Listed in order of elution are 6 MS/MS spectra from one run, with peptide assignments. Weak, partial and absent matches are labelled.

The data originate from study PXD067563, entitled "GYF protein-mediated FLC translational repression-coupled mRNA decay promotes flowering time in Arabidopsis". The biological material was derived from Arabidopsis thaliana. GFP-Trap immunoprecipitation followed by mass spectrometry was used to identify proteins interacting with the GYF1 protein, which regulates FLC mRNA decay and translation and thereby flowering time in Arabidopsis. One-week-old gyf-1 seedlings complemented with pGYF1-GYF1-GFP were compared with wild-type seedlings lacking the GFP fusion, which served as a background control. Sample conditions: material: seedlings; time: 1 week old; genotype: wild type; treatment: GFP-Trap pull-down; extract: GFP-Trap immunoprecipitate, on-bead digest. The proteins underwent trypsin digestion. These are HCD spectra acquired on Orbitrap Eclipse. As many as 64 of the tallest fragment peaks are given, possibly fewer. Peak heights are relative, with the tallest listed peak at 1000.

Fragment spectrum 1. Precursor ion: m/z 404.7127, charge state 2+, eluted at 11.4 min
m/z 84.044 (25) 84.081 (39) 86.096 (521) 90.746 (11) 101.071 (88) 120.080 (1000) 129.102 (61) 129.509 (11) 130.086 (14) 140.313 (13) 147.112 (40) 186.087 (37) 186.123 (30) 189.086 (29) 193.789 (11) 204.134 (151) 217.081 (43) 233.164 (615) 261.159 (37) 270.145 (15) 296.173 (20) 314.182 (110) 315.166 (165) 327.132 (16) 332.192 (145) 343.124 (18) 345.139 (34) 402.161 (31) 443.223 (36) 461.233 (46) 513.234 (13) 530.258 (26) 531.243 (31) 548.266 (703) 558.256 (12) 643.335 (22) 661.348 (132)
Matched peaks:
- y1+ +K, 147.112
- y2+ +G, 204.134
- y3+ +Q, 332.192
- y4+ +E, 461.233
- y5+ +S, 548.266
- y6+ +I, 661.348
- b2+ +FI, 261.159
- y1-H2O+, 129.102
- y1-NH3+, 130.086
- y2-H2O+, 186.123
- y3-H2O+, 314.182
- y3-NH3+, 315.166
- y4-H2O+, 443.223
- y5-H2O+, 530.258
- y5-NH3+, 531.243
- y6-H2O+, 643.335
- a2+, 233.164
- int(QG), 186.087
- int(SE-CO), 189.086
- int(SE), 217.081
- int(SEQ), 345.139
- int(SEQG), 402.161
- imm(E-H2O), 84.044
- imm(K-NH3), 84.081
- imm(L/I), 86.096
- imm(Q), 101.071
- imm(F), 120.080
Possible identities:
1. FISEQGK, probability 98%
Modifications: none
Backbone bonds with an ion: 6 of 6
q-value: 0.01
Organism: Arabidopsis thaliana
Order taken from the database: none

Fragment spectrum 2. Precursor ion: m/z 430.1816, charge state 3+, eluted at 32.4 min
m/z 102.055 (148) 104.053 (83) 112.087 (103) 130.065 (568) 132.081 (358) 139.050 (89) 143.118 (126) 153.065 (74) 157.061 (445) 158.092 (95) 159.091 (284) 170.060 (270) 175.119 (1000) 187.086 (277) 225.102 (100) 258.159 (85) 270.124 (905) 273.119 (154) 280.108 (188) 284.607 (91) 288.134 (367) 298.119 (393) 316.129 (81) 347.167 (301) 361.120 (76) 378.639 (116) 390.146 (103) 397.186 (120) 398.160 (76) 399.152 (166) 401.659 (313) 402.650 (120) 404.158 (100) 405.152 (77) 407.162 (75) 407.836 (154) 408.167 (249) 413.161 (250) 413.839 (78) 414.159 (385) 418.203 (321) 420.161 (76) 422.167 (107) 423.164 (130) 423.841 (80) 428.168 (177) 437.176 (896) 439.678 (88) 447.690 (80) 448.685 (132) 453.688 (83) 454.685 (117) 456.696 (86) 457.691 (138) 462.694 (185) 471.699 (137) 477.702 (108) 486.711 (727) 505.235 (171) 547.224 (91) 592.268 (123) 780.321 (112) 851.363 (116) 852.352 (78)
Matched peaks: none
Possible identities: unidentified

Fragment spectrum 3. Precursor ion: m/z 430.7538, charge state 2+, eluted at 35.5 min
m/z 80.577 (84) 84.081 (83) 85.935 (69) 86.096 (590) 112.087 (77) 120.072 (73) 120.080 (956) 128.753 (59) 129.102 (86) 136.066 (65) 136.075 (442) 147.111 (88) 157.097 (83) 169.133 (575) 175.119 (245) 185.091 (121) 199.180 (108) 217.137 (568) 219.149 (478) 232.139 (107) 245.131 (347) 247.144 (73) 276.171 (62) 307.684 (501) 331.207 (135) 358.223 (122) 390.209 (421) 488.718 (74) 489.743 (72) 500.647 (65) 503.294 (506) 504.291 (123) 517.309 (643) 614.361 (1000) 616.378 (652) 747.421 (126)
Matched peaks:
- y1+ +R, 175.119
- y2+ +G, 232.139
- y4+ +AS, 390.209
- y5+ +I, 503.294
- y6+ +I, 616.378
- y7+ +M, 747.421
- b2+ +LM, 245.131
- a2+, 217.137
- imm(L/I), 86.096
- imm(R-NH3), 112.087
Possible identities:
1. LMIIASGR, probability 95%
Modifications: none
Backbone bonds with an ion: 6 of 7
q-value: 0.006
Order taken from the database: A5-S6

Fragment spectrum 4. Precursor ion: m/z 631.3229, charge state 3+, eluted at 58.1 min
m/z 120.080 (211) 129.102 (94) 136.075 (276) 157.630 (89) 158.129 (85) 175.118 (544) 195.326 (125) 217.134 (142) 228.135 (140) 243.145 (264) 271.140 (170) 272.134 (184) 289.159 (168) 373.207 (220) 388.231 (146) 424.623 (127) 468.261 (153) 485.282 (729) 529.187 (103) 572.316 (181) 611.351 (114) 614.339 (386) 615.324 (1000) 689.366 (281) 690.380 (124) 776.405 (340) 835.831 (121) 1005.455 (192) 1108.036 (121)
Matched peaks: none
Possible identities: none found

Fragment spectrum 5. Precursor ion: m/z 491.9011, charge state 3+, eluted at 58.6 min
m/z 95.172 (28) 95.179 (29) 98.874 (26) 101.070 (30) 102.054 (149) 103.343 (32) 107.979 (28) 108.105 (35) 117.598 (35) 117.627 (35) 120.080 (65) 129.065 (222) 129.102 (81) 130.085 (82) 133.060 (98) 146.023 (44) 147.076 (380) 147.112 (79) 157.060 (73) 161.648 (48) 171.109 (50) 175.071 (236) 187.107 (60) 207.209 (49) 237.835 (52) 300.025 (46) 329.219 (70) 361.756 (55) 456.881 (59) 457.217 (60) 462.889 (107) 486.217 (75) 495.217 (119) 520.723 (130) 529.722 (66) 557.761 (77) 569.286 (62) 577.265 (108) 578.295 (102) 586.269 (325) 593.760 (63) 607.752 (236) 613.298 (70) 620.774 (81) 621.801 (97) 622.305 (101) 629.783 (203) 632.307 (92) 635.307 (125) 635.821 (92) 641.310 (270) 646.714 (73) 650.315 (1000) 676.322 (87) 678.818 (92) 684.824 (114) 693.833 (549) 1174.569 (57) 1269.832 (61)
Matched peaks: none
Possible identities: no reliable match

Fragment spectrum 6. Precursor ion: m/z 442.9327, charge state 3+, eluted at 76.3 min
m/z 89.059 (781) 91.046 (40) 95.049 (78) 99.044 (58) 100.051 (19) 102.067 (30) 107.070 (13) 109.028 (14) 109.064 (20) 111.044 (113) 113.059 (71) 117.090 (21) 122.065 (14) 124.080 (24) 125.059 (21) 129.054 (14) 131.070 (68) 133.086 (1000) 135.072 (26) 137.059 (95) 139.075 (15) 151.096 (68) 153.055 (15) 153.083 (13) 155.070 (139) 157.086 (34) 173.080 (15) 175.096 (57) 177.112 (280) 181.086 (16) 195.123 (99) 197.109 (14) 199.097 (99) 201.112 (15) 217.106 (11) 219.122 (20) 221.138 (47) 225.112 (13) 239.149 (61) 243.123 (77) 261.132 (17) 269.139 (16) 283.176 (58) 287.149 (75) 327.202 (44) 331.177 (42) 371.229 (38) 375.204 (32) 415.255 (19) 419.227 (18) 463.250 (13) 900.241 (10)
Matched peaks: none
Possible identities: no reliable match